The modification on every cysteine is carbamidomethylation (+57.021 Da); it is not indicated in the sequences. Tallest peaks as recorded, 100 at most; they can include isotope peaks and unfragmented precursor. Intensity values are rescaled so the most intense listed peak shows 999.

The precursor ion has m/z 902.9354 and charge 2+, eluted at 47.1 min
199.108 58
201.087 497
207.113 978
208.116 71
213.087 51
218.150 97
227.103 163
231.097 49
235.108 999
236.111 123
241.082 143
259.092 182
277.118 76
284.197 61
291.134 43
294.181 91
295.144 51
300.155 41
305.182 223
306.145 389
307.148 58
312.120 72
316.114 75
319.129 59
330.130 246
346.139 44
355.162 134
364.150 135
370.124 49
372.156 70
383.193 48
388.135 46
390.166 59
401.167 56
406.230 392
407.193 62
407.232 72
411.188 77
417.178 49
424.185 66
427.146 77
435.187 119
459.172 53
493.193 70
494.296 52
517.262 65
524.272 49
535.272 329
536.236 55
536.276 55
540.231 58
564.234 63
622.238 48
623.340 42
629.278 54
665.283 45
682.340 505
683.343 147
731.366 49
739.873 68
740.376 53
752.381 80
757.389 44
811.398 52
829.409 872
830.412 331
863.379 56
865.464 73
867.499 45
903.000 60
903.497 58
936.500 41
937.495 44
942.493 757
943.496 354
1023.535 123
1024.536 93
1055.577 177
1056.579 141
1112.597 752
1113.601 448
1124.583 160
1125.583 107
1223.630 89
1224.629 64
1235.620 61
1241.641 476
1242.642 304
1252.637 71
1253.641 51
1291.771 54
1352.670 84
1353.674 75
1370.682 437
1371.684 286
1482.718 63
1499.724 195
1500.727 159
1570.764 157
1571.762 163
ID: AYAEEEGLLFFETSAK [firm, 99%]
PTMs: none | Formula: C83H121N17O28 | Theoretical neutral mass: 1803.8567 Da | Bonds covered: 13 of 15 | Source protein: Vacuolar protein sorting-associated protein 21-like protein (CTHT_0070620, G0SHN0) | Species: Chaetomium thermophilum
Assigned peaks: 201.087 = internal AE | 207.113 = a2 | 208.116 = a2 iso1 | 213.087 = internal ET-H2O | 218.150 = y2 | 231.097 = internal ET | 235.108 = b2 | 236.111 = b2 iso1 | 241.082 = internal EE-H2O | 259.092 = internal EE | 277.118 = internal FE | 284.197 = internal GLL | 295.144 = internal FF | 300.155 = internal EGL | 305.182 = y3 | 306.145 = b3 | 307.148 = b3 iso1 | 312.120 = internal AEE-H2O | 316.114 = internal EEG | 330.130 = internal AEE | 346.139 = internal YAE-H2O | 364.150 = internal YAE | 370.124 = internal EEE-H2O | 388.135 = internal EEE | 406.230 = y4 | 407.193 = a4 | 407.232 = y4 iso1 | 417.178 = b4-H2O | 424.185 = internal FFE | 435.187 = b4 | 459.172 = internal AEEE | 493.193 = internal YAEE | 517.262 = y5-H2O | 535.272 = y5 | 536.236 = a5 | 536.276 = y5 iso1 | 564.234 = b5 | 682.340 = y6 | 683.343 = y6 iso1 | 811.398 = y7-H2O | 829.409 = y7 | 830.412 = y7 iso1 | 863.379 = b8 | 942.493 = y8 | 943.496 = y8 iso1 | 1055.577 = y9 | 1056.579 = y9 iso1 | 1112.597 = y10 | 1113.601 = y10 iso1 | 1223.630 = y11-H2O | 1224.629 = y11-H2O iso1 | 1241.641 = y11 | 1242.642 = y11 iso1 | 1352.670 = y12-H2O | 1353.674 = y12-H2O iso1 | 1370.682 = y12 | 1371.684 = y12 iso1 | 1499.724 = y13 | 1500.727 = y13 iso1 | 1570.764 = y14 | 1571.762 = y14 iso1

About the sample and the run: The sample analysed here came from Thermochaetoides thermophila. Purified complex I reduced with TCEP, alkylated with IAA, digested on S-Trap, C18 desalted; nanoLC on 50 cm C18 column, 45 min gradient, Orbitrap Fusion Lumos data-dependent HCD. Sample details: material: purified mitochondrial complex I. Digestion protease: trypsin. Tandem mass spectra were obtained on Orbitrap Fusion Lumos by means of HCD fragmentation.